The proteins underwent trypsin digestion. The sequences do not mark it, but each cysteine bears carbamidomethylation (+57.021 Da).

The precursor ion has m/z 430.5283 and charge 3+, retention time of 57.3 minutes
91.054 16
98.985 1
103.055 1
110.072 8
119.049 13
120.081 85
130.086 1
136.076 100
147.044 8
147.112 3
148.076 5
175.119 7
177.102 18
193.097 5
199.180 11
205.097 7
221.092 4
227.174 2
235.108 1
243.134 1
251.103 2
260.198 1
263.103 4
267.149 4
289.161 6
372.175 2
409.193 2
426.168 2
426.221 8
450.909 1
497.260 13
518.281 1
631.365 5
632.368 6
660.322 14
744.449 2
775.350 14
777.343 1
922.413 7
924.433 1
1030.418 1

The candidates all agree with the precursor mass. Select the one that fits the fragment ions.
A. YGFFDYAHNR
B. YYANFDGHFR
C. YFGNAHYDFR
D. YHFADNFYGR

Answer A: YGFFDYAHNR.

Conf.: 0.99
Annotated peaks: 175.119 y1, 289.161 y2, 426.221 y3, 497.260 y4, 660.322 y5, 775.350 y6, 922.413 y7, 221.092 b2, 409.193 y3-NH3, 205.097 y3-NH3^2, 193.097 a2, 235.108 internal YA, 263.103 internal FD, 426.168 internal FDY, 110.072 H immonium, 120.081 F immonium, 136.076 Y immonium